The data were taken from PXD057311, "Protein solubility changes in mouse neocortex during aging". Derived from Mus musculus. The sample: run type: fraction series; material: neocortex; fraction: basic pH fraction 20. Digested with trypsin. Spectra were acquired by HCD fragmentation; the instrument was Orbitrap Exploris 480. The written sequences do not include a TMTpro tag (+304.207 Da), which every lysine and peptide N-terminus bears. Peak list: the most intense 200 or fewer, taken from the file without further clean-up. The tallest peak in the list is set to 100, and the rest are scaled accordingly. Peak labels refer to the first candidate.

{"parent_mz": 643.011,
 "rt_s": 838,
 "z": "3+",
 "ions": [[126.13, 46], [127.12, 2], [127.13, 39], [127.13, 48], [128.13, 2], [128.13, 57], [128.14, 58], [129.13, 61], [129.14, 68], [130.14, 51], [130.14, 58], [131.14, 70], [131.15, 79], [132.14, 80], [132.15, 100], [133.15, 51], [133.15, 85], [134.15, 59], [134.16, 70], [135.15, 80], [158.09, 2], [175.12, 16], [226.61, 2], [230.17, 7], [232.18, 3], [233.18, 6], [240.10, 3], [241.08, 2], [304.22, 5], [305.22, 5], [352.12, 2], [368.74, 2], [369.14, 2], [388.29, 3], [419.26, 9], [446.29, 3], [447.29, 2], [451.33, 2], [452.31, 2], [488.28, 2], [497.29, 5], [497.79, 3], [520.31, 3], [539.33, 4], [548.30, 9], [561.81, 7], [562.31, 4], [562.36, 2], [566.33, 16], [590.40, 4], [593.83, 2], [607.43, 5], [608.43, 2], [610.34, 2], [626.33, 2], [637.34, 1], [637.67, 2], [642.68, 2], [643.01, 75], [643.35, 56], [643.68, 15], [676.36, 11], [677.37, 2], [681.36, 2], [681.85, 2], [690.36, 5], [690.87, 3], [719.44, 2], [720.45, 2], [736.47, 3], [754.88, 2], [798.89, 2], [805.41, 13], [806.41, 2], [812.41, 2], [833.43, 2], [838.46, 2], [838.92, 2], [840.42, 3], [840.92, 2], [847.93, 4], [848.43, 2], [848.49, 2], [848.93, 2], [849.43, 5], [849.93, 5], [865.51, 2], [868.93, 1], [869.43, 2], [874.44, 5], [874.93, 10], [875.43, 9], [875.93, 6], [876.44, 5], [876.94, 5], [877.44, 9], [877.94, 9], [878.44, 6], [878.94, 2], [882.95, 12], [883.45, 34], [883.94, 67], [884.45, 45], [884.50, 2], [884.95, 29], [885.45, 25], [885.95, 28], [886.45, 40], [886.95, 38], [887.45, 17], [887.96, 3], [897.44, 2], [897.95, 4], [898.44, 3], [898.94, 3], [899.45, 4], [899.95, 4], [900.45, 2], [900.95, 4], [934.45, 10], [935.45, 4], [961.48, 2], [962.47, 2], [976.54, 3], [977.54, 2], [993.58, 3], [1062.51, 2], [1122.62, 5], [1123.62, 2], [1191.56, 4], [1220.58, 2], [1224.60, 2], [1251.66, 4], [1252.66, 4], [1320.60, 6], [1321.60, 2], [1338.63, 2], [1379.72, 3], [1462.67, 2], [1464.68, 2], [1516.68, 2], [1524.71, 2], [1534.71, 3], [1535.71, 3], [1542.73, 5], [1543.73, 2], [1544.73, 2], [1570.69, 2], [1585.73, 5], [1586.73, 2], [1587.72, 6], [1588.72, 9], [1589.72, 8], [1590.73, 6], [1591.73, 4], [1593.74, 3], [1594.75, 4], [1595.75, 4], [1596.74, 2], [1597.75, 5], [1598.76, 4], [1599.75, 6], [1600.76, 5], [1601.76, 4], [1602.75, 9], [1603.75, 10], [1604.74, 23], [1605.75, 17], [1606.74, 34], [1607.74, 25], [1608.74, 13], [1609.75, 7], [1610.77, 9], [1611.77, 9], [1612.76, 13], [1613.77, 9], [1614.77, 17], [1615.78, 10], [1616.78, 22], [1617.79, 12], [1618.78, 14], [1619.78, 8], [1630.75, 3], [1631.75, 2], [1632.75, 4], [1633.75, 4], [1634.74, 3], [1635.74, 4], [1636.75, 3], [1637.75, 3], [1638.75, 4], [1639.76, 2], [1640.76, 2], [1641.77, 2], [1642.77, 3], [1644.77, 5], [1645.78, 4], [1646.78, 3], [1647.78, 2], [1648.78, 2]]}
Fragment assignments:
tag reporter 126.13
tag reporter 127.12
tag reporter 127.13
tag reporter 127.13
tag reporter 128.13
tag reporter 128.13
tag reporter 128.14
tag reporter 129.13
tag reporter 129.14
tag reporter 130.14
tag reporter 130.14
tag reporter 131.14
tag reporter 131.15
tag reporter 132.14
tag reporter 132.15
tag reporter 133.15
tag reporter 133.15
tag reporter 134.15
tag reporter 134.16
tag reporter 135.15
y1-NH3 158.09
y1 175.12
y2²⁺ 304.22
whole tag 305.22
y3²⁺ 368.74
b1 419.26
y5-H2O²⁺ 488.28
y5²⁺ 497.29
y5²⁺ M+1 497.79
a2 520.31
b2 548.30
y6²⁺ 561.81
y6²⁺ M+1 562.31
y2-NH3 590.40
y2 607.43
y2 M+1 608.43
y7²⁺ 626.33
parent-NH3³⁺ 637.34
parent-NH3³⁺ M+1 637.67
parent³⁺ 643.01
parent³⁺ M+1 643.35
parent³⁺ M+2 643.68
b3 676.36
b3 M+1 677.37
y8-H2O²⁺ 681.36
y8-NH3²⁺ 681.85
y8²⁺ 690.36
y8²⁺ M+1 690.87
y3-NH3 719.44
y3-NH3 M+1 720.45
y3 736.47
y9²⁺ 754.88
b4 805.41
b4 M+1 806.41
y4-NH3 848.49
y4 865.51
b5 934.45
b5 M+1 935.45
y5-NH3 976.54
y5-NH3 M+1 977.54
y5 993.58
b6 1062.51
y6 1122.62
y6 M+1 1123.62
b7 1191.56
y7 1251.66
y7 M+1 1252.66
b8 1320.60
b8 M+1 1321.60
y8 1379.72
Best match: NEQEEQEEKR 99%
PTMs: only the fixed ones; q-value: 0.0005; Taxon: Mus musculus; Measured neutral mass: 1926.011 Da; Residues the ladder does not order: none